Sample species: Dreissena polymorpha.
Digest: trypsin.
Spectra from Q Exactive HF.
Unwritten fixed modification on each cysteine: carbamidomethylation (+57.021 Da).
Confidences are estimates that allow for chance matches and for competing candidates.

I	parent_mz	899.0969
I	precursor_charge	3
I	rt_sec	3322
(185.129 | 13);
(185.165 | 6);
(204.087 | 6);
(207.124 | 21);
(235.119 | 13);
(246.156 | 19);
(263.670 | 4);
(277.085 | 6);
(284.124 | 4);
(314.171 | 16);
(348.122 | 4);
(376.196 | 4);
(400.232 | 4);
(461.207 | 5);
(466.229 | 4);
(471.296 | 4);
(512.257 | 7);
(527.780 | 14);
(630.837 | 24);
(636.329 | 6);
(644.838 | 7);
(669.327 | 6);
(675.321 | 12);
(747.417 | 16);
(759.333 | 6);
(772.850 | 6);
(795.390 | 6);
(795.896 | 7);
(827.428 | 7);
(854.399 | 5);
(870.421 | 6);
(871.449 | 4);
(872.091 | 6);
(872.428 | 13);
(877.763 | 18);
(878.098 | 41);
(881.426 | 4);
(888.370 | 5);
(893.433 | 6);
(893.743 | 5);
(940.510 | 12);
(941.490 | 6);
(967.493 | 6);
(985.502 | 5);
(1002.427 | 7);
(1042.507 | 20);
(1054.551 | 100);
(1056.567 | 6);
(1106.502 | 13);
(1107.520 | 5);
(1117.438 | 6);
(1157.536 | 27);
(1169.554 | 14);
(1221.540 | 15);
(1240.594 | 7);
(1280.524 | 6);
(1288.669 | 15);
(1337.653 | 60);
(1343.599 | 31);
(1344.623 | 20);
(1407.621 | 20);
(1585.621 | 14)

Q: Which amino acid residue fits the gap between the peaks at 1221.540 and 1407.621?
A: Here the gap is 186.081, a match for tryptophan (W) with its residue mass of 186.079.

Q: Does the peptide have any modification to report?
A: Yes. Modification list: oxidation on M16.

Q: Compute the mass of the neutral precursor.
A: Neutral mass = 3 × (m/z − 1.00728) = 2694.269 Da.

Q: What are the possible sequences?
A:
* IADELREINPHWDGNM(ox)LYHEAR (firm)

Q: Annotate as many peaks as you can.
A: 1054.551 is b9 | 878.098 is precursor-CH4SO+++ 13C | 1157.536 is y10-CH4SO | 1042.507 is y9-CH4SO | 1407.621 is y11 | 246.156 is y2 | 877.763 is precursor-CH4SO+++ | 1221.540 is y10 | 1288.669 is b11 | 527.780 is b9++ | 185.129 is b2 | 1106.502 is y9 | 940.510 is b8 | 675.321 is y5 | 795.896 is b13++ 13C | 512.257 is y4 | 827.428 is b7 | 644.838 is b11++ | 795.390 is b13++ | 636.329 is b11-NH3++ | 871.449 is y7-CH4SO
Apparently also in the isolation window: LAEM(ox)PADSGYPAYLGAR [z=2] - 314.171 is b3 | 461.207 is b4 | 747.417 is y7 | 1169.554 is y11 | 1240.594 is y12 | 1337.653 is y13